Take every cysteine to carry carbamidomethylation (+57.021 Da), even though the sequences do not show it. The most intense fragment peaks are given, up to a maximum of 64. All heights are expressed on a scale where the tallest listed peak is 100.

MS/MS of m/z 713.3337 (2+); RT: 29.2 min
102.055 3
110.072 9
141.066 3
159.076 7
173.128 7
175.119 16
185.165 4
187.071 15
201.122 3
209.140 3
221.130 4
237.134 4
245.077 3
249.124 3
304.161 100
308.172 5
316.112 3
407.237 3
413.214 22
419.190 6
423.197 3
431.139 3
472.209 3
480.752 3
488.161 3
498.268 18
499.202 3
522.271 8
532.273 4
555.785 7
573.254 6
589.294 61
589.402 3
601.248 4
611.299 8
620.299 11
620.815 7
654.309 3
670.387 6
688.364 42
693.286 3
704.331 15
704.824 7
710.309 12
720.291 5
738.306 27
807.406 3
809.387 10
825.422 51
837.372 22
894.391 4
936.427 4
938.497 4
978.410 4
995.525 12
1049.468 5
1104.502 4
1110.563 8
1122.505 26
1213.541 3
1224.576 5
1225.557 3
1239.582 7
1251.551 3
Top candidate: GEEDGLHVGLDER
ID confidence: 99%
Modified residues: none
Calculated monoisotopic mass: 1424.6532 Da
Explained intensity: 85%
Neutral mass: 1424.653 Da
Peak identities: {"102.06": "imm(E)", "110.07": "imm(H)", "159.08": "a2", "175.12": "y1", "187.07": "b2", "209.14": "internal HV-CO", "237.13": "internal HV", "245.08": "internal ED", "304.16": "y2", "308.17": "internal GLH", "316.11": "b3", "407.24": "internal GLHV", "413.21": "y7^2+", "419.19": "y3", "423.20": "internal DGLH", "431.14": "b4", "488.16": "b5", "498.27": "y9^2+", "532.27": "y4", "555.79": "y10^2+", "573.25": "a6", "589.29": "y5", "601.25": "b6", "611.30": "y11-H2O^2+", "620.30": "y11^2+", "688.36": "y6", "704.33": "precursor-H2O^2+", "704.82": "precursor-NH3^2+", "710.31": "a7", "720.29": "b7-H2O", "738.31": "b7", "807.41": "y7-H2O", "825.42": "y7", "837.37": "b8", "894.39": "b9", "938.50": "y8", "995.53": "y9", "1104.50": "b11-H2O", "1110.56": "y10", "1122.51": "b11", "1239.58": "y11", "1251.55": "b12"}

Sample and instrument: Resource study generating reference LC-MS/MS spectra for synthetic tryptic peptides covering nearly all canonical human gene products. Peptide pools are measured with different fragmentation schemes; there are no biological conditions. The method of fragmentation was HCD. Sample: chemically synthesised peptides.